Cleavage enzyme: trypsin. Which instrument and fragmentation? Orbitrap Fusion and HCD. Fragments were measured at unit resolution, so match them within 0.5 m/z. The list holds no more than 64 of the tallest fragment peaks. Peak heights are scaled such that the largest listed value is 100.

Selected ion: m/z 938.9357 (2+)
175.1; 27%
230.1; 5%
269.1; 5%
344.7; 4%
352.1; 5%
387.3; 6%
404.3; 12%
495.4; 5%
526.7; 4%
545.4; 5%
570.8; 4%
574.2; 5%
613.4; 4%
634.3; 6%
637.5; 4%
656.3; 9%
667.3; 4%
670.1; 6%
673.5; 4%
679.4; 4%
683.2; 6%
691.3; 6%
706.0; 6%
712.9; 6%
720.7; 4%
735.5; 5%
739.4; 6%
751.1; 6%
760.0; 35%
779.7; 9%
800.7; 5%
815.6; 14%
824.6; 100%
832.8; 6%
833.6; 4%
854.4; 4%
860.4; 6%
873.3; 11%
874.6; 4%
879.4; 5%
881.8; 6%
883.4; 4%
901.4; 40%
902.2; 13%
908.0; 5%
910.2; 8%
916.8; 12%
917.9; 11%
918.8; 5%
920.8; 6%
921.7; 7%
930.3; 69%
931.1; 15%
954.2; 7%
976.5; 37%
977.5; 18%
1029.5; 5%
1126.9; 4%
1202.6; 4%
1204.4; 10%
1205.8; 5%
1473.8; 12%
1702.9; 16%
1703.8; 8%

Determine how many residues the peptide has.
Residue count: 17.

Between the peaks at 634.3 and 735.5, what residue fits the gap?
Spacing 101.2 -> threonine (T), residue mass 101.0.

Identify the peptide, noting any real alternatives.
GGDEGTRLDQLTTENDR
Confidence: high

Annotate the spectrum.
824.6 -> y14++, 930.3 -> parent-H2O++, 901.4 -> b9, 976.5 -> y8, 760.0 -> y13++, 175.1 -> y1, 977.5 -> y8 13C, 1702.9 -> b16, 815.6 -> y14-H2O++, 902.2 -> b9 13C, 1473.8 -> b14, 404.3 -> y3, 1204.4 -> y10, 656.3 -> b7-NH3, 1703.8 -> b16 13C, 634.3 -> y5, 387.3 -> y3-NH3, 735.5 -> y6, 1029.5 -> b10, 230.1 -> b3, 673.5 -> b7, 883.4 -> b9-H2O